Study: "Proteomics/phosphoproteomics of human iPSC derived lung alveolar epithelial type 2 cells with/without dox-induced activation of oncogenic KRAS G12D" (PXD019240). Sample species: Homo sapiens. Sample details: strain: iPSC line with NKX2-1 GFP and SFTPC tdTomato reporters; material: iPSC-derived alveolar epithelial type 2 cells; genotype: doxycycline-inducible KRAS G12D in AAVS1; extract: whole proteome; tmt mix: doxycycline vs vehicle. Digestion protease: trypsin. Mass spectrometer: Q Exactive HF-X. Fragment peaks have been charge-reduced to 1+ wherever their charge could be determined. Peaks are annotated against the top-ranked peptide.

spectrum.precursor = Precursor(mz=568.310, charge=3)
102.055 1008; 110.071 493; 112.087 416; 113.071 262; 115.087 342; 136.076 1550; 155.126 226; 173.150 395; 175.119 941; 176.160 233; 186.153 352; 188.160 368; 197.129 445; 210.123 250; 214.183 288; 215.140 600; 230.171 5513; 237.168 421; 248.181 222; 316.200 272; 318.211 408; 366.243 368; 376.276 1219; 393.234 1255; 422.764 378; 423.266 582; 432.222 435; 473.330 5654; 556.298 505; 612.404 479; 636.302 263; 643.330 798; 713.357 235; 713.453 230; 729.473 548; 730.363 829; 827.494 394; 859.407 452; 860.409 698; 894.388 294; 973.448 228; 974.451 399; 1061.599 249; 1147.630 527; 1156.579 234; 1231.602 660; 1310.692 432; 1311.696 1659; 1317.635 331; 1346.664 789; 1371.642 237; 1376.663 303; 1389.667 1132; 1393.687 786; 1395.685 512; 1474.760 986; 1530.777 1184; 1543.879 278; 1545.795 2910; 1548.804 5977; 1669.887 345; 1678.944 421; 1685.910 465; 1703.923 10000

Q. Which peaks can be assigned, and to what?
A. 376.276 [y1]; 473.330 [y2]; 237.168 [y2++]; 422.764 [y5++]; 1147.630 [y8]; 1310.692 [y9]; 393.234 [b1]; 556.298 [b2]; 643.330 [b3]; 730.363 [b4]; 859.407 [b5]; 973.448 [b6]; 612.404 [y3-NH3]; 713.453 [y4-NH3]; 827.494 [y5-NH3]; 102.055 [Imm-E]; 112.087 [Imm-R-NH3]; 136.076 [Imm-Y]; 230.171 [tag ion]

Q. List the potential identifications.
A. [TMT6plex]-YYSSENTRPK[TMT6plex] 0.99